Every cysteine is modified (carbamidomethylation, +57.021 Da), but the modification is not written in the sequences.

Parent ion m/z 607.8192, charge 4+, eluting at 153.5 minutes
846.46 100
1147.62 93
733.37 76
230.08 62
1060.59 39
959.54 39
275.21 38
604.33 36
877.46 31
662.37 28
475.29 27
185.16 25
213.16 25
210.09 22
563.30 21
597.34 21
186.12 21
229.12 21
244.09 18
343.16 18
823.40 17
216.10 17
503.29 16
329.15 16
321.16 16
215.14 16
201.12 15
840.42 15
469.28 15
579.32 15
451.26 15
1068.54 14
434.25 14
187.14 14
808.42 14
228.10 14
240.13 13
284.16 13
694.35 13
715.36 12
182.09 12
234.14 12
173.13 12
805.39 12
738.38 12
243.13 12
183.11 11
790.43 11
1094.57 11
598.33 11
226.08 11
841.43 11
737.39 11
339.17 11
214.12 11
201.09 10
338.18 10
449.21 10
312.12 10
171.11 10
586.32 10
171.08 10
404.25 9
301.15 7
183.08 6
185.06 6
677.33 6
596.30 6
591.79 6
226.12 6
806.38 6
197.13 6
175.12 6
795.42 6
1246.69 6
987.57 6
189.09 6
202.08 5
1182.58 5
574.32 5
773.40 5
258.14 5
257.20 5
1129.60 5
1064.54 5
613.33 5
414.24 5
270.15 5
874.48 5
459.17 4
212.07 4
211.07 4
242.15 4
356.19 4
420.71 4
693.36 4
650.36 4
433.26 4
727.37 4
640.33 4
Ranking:
1) [+42.0106]-ANKLQNELDNVSTLLEEAEKK	moderate, 65%
2) other	very weak, 35%
Precursor neutral mass: 2427.248 Da
Peak labels: 275.21 -> y2 | 404.25 -> y3 | 475.29 -> y4 | 604.33 -> y5 | 733.37 -> y6 | 846.46 -> y7 | 959.54 -> y8 | 1060.59 -> y9 | 1147.62 -> y10 | 574.32 -> y10++ | 1246.69 -> y11 | 738.38 -> y13++ | 228.10 -> b2 | 356.19 -> b3 | 469.28 -> b4 | 597.34 -> b5 | 840.42 -> b7 | 420.71 -> b7++ | 1068.54 -> b9 | 1182.58 -> b10 | 591.79 -> b10++ | 257.20 -> y2-H2O | 586.32 -> y5-H2O | 715.36 -> y6-H2O | 1129.60 -> y10-H2O | 210.09 -> b2-H2O | 211.07 -> b2-NH3 | 338.18 -> b3-H2O | 339.17 -> b3-NH3 | 451.26 -> b4-H2O | 579.32 -> b5-H2O | 694.35 -> b6-NH3 | 823.40 -> b7-NH3 | 171.08 -> internal ST-H2O | 183.08 -> internal EA-H2O | 186.12 -> internal NV-CO | 187.14 -> internal TL-CO | 189.09 -> internal ST | 197.13 -> internal TL-H2O | 201.09 -> internal EA | 201.12 -> internal LD-CO | 202.08 -> internal DN-CO | 214.12 -> internal NV | 215.14 -> internal TL | 216.10 -> internal NE-CO | 226.08 -> internal NE-H2O | 229.12 -> internal LD | 230.08 -> internal DN | 240.13 -> internal EK-H2O | 242.15 -> internal LQ | 243.13 -> internal EL | 244.09 -> internal NE | 258.14 -> internal EK | 329.15 -> internal DNV | 343.16 -> internal LDN | 459.17 -> internal EEAE

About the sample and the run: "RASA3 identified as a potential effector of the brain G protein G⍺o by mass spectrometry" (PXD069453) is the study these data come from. The sample under study is from Mus musculus. The sample: material: whole brain lysate immunoprecipitate; treatment: control IgG IP; extract: gel plug in-gel tryptic digest. Proteins were cut into peptides with trypsin. The instrument was Q Exactive Plus.